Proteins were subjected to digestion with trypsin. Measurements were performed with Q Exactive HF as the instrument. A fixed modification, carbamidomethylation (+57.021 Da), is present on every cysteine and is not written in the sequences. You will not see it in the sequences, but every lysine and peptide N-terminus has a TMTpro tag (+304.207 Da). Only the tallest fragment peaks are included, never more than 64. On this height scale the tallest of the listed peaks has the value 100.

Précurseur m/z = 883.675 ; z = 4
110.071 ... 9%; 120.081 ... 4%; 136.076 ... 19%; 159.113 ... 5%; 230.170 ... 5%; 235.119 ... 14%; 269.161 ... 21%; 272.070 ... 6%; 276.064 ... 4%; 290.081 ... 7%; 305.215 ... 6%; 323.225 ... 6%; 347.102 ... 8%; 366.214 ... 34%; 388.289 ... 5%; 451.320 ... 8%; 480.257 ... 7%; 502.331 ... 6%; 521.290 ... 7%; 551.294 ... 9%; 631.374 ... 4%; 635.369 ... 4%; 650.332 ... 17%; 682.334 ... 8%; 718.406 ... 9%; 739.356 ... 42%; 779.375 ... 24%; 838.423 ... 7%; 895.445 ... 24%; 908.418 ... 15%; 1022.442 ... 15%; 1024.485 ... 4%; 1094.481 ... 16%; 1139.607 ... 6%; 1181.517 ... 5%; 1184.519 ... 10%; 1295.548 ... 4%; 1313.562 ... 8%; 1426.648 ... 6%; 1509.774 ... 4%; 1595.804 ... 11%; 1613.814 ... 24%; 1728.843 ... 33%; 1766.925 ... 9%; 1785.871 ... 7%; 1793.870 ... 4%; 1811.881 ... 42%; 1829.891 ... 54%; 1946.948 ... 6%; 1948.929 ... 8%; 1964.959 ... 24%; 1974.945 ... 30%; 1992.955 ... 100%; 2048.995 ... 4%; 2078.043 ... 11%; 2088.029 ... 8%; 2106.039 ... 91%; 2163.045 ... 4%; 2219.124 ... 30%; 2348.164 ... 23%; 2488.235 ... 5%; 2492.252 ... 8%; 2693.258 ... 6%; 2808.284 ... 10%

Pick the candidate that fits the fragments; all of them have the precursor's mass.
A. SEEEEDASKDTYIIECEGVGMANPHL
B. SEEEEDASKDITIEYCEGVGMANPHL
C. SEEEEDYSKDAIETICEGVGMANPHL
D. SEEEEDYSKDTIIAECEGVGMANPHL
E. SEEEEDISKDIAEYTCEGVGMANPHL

SEEEEDASKDTYIIECEGVGMANPHL, listed as A.

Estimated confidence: 0.99
What each peak is: 110.071 imm H, 136.076 imm Y, 235.119 internal PH, 269.161 y2, 272.070 internal EC-H2O, 290.081 internal EC, 305.215 cleaved tag, 347.102 internal CEG, 366.214 y3, 480.257 y4, 521.290 b2, 551.294 y5, 635.369 internal SKD, 650.332 b3, 682.334 y6, 739.356 y7, 779.375 b4, 838.423 y8, 895.445 y9, 908.418 b5, 1024.485 y10, 1094.481 b7, 1181.517 b8, 1184.519 y11, 1295.548 y12-H2O, 1313.562 y12, 1426.648 y13, 1595.804 b9-H2O, 1613.814 b9, 1728.843 b10, 1811.881 b11-H2O, 1829.891 b11, 1964.959 a12, 1974.945 b12-H2O, 1992.955 b12, 2078.043 a13, 2088.029 b13-H2O, 2106.039 b13, 2219.124 b14, 2348.164 b15